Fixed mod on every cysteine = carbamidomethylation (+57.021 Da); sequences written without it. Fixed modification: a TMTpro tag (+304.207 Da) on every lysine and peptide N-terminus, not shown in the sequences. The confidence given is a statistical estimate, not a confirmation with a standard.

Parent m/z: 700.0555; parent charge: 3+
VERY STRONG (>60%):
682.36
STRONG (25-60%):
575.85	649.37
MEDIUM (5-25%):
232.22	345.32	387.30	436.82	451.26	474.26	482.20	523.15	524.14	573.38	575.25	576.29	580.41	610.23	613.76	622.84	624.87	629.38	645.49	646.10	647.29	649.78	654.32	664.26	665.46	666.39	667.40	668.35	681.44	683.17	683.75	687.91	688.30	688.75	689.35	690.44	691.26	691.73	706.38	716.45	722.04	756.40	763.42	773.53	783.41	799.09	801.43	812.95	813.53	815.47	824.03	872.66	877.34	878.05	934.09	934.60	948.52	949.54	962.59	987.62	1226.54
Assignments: 232.22 = y(2), 345.32 = y(3), 474.26 = y(4), 573.38 = y(5), 688.30 = y(6), 801.43 = y(7), 948.52 = y(8), 1226.54 = y(10), 613.76 = y(10)++, 691.73 = y(12)++, 645.49 = b(3), 716.45 = b(4), 773.53 = b(5), 872.66 = b(6), 436.82 = b(6)++, 987.62 = b(7), 575.85 = b(8)++, 649.37 = b(9)++, 763.42 = b(11)++, 812.95 = b(12)++, 877.34 = b(13)++, 934.09 = b(14)++, 962.59 = b(15)++, 783.41 = y(7)-H2O, 654.32 = y(11)-H2O++, 756.40 = b(5)-NH3, 949.54 = y(8) iso1
Candidates:
- QIVAGVN(deam)YFLDVELGR, 98%
PTMs: deamidation on N7 | Elemental formula: C90[13C]7H153N21[15N]2O28 | Calculated mass: 2097.1431 Da | Precursor mass error: +0.7 ppm | Cleavages seen: 13 of 15 | From protein: Cystatin-C (CST3, O19092) | Protein's organism: Macaca mulatta | Order not fixed by the main ion series: Q1-V3

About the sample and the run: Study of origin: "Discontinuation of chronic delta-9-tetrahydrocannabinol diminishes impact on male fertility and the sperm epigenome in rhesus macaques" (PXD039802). The sample material stems from Macaca mulatta. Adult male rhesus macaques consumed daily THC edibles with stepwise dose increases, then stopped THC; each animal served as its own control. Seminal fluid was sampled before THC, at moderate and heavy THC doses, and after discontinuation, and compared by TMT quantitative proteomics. Sample details: run type: fraction series; material: seminal fluid; mixed conditions: pre-THC, moderate THC, heavy THC and post-discontinuation samples plus pooled reference. Digestion enzyme: trypsin. The data come from Orbitrap Fusion. Fragment masses are of low resolution, good to about 0.5 m/z.